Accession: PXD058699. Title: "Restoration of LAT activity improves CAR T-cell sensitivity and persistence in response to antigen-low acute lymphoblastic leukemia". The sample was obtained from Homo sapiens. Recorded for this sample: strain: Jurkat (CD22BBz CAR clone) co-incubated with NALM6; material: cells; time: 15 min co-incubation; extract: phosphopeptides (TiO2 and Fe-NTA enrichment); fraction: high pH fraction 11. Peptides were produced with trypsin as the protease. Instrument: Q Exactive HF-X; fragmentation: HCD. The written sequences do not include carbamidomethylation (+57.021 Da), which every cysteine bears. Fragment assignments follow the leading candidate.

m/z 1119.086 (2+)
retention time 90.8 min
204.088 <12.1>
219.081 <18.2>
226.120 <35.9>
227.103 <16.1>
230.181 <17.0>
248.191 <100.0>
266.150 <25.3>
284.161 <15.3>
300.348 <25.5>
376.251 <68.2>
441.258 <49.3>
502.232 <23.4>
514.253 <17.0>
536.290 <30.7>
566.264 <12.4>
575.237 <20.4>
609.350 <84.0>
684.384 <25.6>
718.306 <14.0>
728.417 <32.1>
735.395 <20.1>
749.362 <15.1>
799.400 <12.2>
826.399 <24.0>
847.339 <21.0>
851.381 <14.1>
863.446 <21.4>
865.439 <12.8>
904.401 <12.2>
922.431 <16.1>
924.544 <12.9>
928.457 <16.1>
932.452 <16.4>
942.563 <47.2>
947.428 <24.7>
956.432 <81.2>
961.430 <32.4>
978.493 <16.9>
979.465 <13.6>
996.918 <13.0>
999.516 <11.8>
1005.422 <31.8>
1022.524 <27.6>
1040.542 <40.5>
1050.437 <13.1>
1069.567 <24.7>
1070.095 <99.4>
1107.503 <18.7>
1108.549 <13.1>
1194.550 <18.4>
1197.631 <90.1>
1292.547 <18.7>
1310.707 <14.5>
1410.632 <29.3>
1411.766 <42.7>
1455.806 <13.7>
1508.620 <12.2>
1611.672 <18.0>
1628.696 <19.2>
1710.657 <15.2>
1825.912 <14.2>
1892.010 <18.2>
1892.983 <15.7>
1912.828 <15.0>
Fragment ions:
| m/z | ion |
|---|---|
| 230.181 | y2-H2O+ |
| 248.191 | y2+ |
| 266.150 | int SVP-H2O |
| 284.161 | int SVP |
| 684.384 | y6+ |
| 728.417 | b7-H3PO4+ |
| 799.400 | y7+ |
| 826.399 | b7+ |
| 942.563 | b9-H3PO4+ |
| 999.516 | y9+ |
| 1022.524 | b9-H2O+ |
| 1040.542 | b9+ |
| 1070.095 | prec-H3PO4++ |
| 1197.631 | y11+ |
| 1310.707 | y12+ |
| 1411.766 | y13+ |
| 1455.806 | b14-H3PO4+ |
| 1892.010 | b18-H3PO4+ |
Likeliest peptide: K[+4.0251]LS[+79.9663]GDQITLPTTVDYSSVPK[+4.0251]
Probability: 0.90
Close rivals: n/a
Modified residues: a SILAC label on K1, phosphorylation on S3 and a SILAC label on K20 | From protein: Receptor-binding cancer antigen expressed on SiSo cells (EBAG9, O00559) | Organism: Homo sapiens | Order taken from the database: K1-I7, P10-T11, T12-V13, Y15-V18, P19-K20